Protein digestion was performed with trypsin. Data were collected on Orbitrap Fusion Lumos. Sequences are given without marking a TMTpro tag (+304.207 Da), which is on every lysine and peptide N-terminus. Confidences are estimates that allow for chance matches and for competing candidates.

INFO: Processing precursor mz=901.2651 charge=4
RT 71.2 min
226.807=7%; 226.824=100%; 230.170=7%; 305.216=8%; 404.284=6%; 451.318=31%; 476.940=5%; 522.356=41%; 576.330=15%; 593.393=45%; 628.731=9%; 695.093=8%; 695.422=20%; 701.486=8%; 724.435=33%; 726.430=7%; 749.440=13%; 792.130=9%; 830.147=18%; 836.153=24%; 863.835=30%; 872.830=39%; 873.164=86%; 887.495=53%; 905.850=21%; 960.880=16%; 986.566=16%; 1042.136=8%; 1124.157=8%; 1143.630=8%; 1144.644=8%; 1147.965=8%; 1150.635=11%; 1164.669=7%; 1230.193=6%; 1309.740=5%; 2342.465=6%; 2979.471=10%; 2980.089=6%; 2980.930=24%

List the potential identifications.
VGDKITLKDEAYQNQVYMAAK 0.99

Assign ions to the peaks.
451.318 [y1], 522.356 [y2], 593.393 [y3], 724.435 [y4], 887.495 [y5], 986.566 [y6], 404.284 [b1], 576.330 [b3], 1042.136 [b11^2], 695.093 [b11^3], 749.440 [b12^3], 792.130 [b13^3], 830.147 [b14^3], 872.830 [b15^3], 905.850 [b16^3], 305.216 [whole tag], 695.422 [b11^3 13C], 873.164 [b15^3 13C]

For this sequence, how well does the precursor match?
Calculated m/z: 901.2656; error: -0.5 ppm.